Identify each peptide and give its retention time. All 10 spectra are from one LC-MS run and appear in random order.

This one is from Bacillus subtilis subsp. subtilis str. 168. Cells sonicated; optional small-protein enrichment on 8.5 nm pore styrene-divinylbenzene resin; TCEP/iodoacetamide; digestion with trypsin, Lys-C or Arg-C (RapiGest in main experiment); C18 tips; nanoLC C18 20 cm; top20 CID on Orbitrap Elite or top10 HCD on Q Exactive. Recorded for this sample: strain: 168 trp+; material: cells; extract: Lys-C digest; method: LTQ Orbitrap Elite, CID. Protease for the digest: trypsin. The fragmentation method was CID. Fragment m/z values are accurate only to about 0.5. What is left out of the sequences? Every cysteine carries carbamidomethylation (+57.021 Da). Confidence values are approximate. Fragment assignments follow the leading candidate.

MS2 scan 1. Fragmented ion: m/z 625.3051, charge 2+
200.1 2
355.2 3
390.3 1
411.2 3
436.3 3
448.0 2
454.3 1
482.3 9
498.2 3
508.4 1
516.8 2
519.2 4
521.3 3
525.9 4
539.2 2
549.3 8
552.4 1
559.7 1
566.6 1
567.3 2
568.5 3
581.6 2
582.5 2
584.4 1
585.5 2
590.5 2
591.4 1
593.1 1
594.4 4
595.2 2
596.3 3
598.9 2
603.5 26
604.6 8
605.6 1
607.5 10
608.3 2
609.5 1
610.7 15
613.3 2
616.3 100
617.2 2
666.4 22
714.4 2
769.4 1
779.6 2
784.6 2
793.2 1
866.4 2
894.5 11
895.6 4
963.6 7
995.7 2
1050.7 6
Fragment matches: 616.3: parent-H2O++; 666.4: y5+; 482.3: y8++; 963.6: y8+; 1050.7: y9+; 519.2: y4+; 525.9: y9++; 567.3: b6-NH3+; 714.4: b7-NH3+
Shortlist: {"QASPSIFEENK": "99%"}
Retention time: 48.4 min

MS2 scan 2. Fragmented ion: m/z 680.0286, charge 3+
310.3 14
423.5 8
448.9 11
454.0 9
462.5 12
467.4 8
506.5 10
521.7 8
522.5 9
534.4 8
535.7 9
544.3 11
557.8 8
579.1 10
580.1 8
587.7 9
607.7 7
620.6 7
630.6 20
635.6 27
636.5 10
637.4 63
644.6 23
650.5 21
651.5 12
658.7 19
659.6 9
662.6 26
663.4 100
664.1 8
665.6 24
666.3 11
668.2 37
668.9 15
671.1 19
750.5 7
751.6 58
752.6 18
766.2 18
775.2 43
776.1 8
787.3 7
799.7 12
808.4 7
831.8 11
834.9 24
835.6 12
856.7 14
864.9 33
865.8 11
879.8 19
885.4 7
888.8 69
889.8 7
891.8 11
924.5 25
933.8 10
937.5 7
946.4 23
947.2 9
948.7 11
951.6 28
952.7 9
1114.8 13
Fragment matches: 888.8: y15++; 751.6: y6+; 775.2: y13++; 864.9: b15++; 951.6: y8+; 635.6: b11-H2O++; 924.5: b8+; 946.4: y16++ or b16++; 644.6: b11++; 650.5: y5+; 752.6: y6+ isotope; 310.3: y2+; 1114.8: y9+; 544.3: b9++; 831.8: y14++; 522.5: y4+; 454.0: b8-H2O++; 952.7: y8+ isotope; 467.4: y8-H2O++; 557.8: y9++; 423.5: y3+; 808.4: b14++
Shortlist: {"FDNLPHSIYSLTQVLYK": "99%"}
Retention time: 127.6 min

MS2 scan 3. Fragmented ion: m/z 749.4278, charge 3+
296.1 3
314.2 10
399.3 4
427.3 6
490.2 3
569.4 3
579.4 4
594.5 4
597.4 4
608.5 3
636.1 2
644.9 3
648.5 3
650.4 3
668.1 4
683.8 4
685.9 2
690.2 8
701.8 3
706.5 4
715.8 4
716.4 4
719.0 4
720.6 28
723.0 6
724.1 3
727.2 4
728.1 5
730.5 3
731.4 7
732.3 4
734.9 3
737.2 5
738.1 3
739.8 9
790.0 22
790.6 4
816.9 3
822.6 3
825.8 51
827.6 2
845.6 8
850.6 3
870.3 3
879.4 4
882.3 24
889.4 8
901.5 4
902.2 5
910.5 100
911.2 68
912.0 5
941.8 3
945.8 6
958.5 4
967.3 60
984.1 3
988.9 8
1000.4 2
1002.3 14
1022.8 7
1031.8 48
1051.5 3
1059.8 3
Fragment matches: 910.5: y16++; 967.3: y17++; 825.8: y14++; 1031.8: y18++; 720.6: y19+++; 882.3: y15++; 790.0: y13++; 314.2: b3+; 739.8: y12++; 845.6: y7+; 427.3: b4+; 716.4: y6+; 597.4: b6+; 490.2: y4+; 1059.8: y9+; 608.5: y10++; 650.4: b7-H2O+; 827.6: y7-H2O+
Shortlist: {"SPEIGLATVYRTLELLTELK": "99%"}
Retention time: 155.0 min

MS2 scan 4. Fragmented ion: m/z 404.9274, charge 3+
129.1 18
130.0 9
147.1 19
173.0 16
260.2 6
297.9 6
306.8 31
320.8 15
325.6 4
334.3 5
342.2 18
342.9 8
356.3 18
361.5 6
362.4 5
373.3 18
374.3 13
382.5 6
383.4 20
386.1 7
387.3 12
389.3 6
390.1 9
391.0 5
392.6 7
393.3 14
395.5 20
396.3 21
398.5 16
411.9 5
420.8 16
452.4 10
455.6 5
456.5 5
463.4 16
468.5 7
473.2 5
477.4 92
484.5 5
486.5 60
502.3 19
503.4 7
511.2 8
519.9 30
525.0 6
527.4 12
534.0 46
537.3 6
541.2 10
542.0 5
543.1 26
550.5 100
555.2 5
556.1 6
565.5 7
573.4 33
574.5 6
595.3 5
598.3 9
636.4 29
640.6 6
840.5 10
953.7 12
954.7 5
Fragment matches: 550.5: y9++; 477.4: b8++; 486.5: y8++; 534.0: b9++; 573.4: y5+; 502.3: y4+; 147.1: y1+; 373.3: y3+; 129.1: y1-H2O+; 420.8: b7++; 320.8: b5++; 953.7: b8+; 527.4: b4+; 840.5: b7+; 503.4: y4+ isotope; 574.5: y5+ isotope; 260.2: y2+; 640.6: b5+; 954.7: b8+ isotope
Shortlist: {"LKREIAEILK": "99%"}
Retention time: 44.6 min

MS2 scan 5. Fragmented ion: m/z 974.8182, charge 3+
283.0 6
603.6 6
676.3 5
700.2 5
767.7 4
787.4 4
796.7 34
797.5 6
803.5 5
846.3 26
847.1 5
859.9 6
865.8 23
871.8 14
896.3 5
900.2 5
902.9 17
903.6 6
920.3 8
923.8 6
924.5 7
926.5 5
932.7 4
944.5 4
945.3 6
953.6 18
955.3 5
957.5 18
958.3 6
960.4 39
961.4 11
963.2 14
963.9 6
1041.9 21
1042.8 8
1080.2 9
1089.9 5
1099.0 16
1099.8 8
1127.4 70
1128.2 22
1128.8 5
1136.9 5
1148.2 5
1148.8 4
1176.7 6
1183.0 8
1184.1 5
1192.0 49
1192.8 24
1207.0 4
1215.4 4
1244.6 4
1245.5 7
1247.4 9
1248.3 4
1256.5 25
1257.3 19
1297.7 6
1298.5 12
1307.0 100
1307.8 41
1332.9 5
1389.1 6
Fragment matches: 1307.0: y23++ or y11+; 1127.4: y20++; 1192.0: y21++; 960.4: y17++; 796.7: y14++; 846.3: y15++; 1256.5: y22++; 1041.9: y18++; 957.5: b17++; 902.9: y16++; 1099.0: y19++; 871.8: y23+++; 1247.4: y22-H2O++ or y22-NH3++; 1215.4: b10-NH3+
Shortlist: {"FYTEEGNYDIVGNNTPVFFIRDAIK": "99%"}
Retention time: 131.3 min

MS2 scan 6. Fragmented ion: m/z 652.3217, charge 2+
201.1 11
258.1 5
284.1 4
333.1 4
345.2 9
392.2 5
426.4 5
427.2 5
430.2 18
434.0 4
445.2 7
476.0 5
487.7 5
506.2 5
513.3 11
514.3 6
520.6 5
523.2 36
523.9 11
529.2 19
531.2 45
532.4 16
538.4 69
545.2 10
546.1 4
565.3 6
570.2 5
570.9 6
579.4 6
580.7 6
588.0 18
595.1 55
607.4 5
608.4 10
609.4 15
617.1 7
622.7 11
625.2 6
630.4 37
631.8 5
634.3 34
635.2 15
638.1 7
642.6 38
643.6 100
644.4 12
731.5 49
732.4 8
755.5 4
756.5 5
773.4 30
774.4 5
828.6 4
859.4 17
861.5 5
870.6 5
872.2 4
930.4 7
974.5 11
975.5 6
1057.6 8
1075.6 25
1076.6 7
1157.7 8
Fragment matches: 643.6: parent-H2O++; 538.4: y10++; 595.1: y11++; 731.5: y7+; 531.2: y5+; 773.4: b7+; 1075.6: y10+; 430.2: y8++; 859.4: y8+; 532.4: y5+ isotope; 974.5: y9+; 513.3: y5-H2O+; 201.1: a2+; 545.2: a5+; 1157.7: b11+; 1057.6: y10-H2O+; 732.4: y7+ isotope; 1076.6: y10+ isotope; 445.2: b4+; 975.5: y9+ isotope; 774.4: b7+ isotope; 258.1: y2-H2O+; 427.2: b4-H2O+; 756.5: b7-NH3+; 755.5: b7-H2O+; 333.1: y3+
Shortlist: {"DITDKAEPTGEK": "99%"}
Retention time: 23.5 min

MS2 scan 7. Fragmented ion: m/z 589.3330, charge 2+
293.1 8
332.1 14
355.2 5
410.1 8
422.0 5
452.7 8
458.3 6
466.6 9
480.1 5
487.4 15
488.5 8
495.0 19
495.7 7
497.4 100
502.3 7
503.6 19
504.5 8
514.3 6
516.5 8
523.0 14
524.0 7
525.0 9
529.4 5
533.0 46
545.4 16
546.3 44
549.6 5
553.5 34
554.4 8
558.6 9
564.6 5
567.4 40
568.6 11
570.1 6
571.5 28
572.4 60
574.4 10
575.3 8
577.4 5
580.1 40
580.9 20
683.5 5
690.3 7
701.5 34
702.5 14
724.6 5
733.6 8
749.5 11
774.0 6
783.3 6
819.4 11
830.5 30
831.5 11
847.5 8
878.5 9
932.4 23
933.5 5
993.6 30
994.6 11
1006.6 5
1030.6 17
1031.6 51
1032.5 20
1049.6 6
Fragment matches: 497.4: y4-H2O+ or y8++; 572.4: y5+; 1031.6: b9+; 533.0: y9++; 580.1: parent-H2O++; 701.5: y6+; 993.6: y8+; 830.5: y7+; 932.4: b8+; 1032.5: b9+ isotope; 702.5: y6+ isotope; 831.5: y7+ isotope; 994.6: y8+ isotope; 819.4: b7+; 683.5: y6-H2O+; 933.5: b8+ isotope
Shortlist: {"LAYEEGRLVK": "99%"}
Retention time: 39.4 min

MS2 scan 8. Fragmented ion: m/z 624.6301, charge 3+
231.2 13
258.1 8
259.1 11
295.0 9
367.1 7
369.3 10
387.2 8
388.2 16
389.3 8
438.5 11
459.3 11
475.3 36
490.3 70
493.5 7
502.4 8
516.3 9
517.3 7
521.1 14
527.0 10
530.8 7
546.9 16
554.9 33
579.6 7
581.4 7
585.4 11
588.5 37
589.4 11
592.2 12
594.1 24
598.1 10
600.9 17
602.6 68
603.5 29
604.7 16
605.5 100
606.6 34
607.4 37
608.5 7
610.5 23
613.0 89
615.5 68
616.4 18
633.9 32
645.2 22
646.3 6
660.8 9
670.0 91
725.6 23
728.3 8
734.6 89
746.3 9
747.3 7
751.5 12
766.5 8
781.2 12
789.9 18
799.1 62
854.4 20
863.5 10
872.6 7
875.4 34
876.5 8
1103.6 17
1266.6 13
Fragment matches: 605.5: y11++; 670.0: y12++; 734.6: y13++; 490.3: y9++; 799.1: y14++; 588.5: y5+; 475.3: y4+; 875.4: b7-H2O+; 554.9: y10++; 633.9: b11-H2O++; 645.2: b5-H2O+; 854.4: b15-H2O++; 789.9: y14-H2O++; 388.2: b3-NH3+; 751.5: y6+; 589.4: y5+ isotope; 259.1: b2-NH3+; 863.5: b15++ or y15-H2O++; 746.3: b6-H2O+; 295.0: y5++; 516.3: b4-H2O+; 258.1: b2-H2O+; 876.5: b7-H2O+ isotope; 387.2: b3-H2O+; 872.6: y15++
Shortlist: {"QFEEETEGGNYITARK": "99%"}
Retention time: 49.1 min

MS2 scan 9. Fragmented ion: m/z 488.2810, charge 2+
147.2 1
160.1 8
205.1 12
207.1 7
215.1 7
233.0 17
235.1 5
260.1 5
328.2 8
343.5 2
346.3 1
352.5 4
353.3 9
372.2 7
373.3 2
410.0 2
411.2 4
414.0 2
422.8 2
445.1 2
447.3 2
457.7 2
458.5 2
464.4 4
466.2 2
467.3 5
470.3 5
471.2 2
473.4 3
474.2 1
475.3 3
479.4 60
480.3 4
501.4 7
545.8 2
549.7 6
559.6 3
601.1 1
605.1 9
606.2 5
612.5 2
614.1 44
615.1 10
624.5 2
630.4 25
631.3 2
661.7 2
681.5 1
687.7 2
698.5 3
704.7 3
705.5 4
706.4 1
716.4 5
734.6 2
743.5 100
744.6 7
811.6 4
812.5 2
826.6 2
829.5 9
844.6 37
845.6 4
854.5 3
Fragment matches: 743.5: y6+; 479.4: parent-H2O++; 844.6: y7+; 630.4: y5+; 233.0: b2+; 205.1: a2+; 829.5: b7+; 328.2: b3-H2O+; 372.2: y6++; 215.1: b2-H2O+; 501.4: y4+; 744.6: y6+ isotope; 716.4: b6+; 260.1: y2+; 845.6: y7+ isotope; 698.5: b6-H2O+; 475.3: b4+; 631.3: y5+ isotope; 373.3: y3+; 422.8: y7++; 147.2: y1+
Shortlist: {"MTLEQLLK": "99%"}
Retention time: 93.0 min

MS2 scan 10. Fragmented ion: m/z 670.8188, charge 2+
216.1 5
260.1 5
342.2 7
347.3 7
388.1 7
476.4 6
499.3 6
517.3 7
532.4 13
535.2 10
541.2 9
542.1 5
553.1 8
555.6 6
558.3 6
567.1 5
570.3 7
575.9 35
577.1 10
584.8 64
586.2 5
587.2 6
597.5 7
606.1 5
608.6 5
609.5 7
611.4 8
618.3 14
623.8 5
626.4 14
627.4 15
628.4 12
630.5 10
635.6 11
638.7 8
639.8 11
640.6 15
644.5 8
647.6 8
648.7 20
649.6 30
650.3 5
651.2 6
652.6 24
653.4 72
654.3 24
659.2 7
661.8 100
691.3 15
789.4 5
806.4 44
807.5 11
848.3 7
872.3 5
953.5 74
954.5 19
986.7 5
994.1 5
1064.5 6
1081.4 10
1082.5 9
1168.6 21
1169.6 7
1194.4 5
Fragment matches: 661.8: parent-H2O++; 953.5: y8+; 584.8: y10++; 806.4: y7+; 575.9: y10-H2O++; 1168.6: y10+; 954.5: y8+ isotope; 691.3: y6+; 532.4: y9-H2O++; 807.5: y7+ isotope; 535.2: b5+; 1081.4: b10+ or y9+; 541.2: y9++; 611.4: y11-H2O++; 388.1: b4+; 517.3: b5-H2O+; 1169.6: y10+ isotope; 347.3: y3+; 848.3: b8-NH3+; 476.4: y4+; 789.4: y7-NH3+; 1194.4: b11+
Shortlist: {"TASQFDNTESIK": "99%"}
Retention time: 36.0 min